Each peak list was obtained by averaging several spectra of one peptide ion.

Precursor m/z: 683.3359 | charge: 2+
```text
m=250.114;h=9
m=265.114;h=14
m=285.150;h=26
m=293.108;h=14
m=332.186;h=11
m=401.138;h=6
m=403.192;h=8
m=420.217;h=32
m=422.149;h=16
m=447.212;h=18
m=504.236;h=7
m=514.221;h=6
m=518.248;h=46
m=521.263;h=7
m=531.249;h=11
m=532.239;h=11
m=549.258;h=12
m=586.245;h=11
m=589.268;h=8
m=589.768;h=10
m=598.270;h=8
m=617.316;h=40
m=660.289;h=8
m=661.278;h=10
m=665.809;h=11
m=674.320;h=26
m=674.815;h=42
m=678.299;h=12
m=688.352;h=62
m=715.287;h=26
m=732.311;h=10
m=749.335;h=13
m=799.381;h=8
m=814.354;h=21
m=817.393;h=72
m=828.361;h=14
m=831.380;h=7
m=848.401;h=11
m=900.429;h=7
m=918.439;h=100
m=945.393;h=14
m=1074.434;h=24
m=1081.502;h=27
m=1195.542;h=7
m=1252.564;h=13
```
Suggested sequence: LGNYTEAVADANK (almost certain, 99%)
Modifications: none | Chemical formula: C58H92N16O22 | Share of listed intensity explained: 74% | Bonds covered: 10 of 12 | Source protein: Protein SGT1 homolog (SGT1, A0A3L6DPG1) | Position in protein: 50-62 | Species: Zea mays | Order not fixed by the main ion series: A11-K13
Explained peaks: 332.186 (y3 +ANK), 447.212 (y4 +D), 518.248 (y5 +A), 617.316 (y6 +V), 688.352 (y7 +A), 817.393 (y8 +E), 918.439 (y9 +T), 1081.502 (y10 +Y), 1195.542 (y11 +N), 598.270 (y11^2), 1252.564 (y12 +G), 285.150 (b3 +LGN), 549.258 (b5 +YT), 678.299 (b6 +E), 749.335 (b7 +A), 848.401 (b8 +V), 799.381 (y8-H2O), 900.429 (y9-H2O), 589.268 (y11-H2O^2), 531.249 (b5-H2O), 660.289 (b6-H2O), 661.278 (b6-NH3), 732.311 (b7-NH3), 831.380 (b8-NH3), 521.263 (a5), 674.320 (prec-H2O^2), 674.815 (prec-NH3^2), 265.114 (int(YT)), 589.768 (y11-H2O^2 M+1)

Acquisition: The sample material stems from Zea mays. Fragmentation | CID.